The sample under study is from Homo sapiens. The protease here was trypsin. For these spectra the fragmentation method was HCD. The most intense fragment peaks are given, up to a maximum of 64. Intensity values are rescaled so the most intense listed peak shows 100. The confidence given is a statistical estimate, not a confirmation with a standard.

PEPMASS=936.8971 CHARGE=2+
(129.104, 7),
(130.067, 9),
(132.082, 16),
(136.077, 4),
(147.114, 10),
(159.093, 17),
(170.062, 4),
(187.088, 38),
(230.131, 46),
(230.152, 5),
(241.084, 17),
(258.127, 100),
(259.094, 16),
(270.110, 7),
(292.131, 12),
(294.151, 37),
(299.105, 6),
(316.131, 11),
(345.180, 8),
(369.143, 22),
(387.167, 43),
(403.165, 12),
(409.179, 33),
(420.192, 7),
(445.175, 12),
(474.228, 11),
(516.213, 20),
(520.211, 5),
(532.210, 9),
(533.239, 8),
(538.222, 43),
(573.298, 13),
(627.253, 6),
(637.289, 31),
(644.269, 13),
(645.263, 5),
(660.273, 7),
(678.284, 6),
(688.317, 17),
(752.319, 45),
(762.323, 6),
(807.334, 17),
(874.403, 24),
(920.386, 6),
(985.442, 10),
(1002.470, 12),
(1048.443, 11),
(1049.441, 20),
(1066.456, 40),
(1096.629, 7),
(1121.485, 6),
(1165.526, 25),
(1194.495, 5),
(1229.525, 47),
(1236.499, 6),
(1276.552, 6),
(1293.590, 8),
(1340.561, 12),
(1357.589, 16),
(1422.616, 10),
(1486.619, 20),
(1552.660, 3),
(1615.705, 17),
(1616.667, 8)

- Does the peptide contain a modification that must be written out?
  Yes, the peptide is modified: oxidation on M13.

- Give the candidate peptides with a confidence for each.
  * AWEEQYQWDVEDM[Oxidation]K | high

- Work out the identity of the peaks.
  129.10 is y1-18, 136.08 is imm Y, 147.11 is y1, 159.09 is imm W, 230.13 is a2, 230.15 is y2-64, 241.08 is internal EE-18, 258.13 is b2, 259.09 is internal EE, 292.13 is internal QY, 294.15 is y2, 316.13 is internal WE, 345.18 is y3-64, 387.17 is b3, 409.18 is y3, 420.19 is internal QYQ, 445.18 is internal WEE, 516.21 is b4, 520.21 is y4-18, 538.22 is y4, 627.25 is b5-17, 637.29 is y5, 644.27 is b5, 688.32 is y6-64, 752.32 is y6, 807.33 is b6, 874.40 is y7-64, 920.39 is y7-18, 1048.44 is y8-18, 1049.44 is y8-17, 1066.46 is y8, 1121.49 is b8, 1165.53 is y9-64, 1229.53 is y9, 1236.50 is b9, 1293.59 is y10-64, 1340.56 is y10-17, 1357.59 is y10, 1486.62 is y11

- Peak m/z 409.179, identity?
  m/z 409.179 is labelled y3, which refers to the last 3 residues (DMK), charge 1+.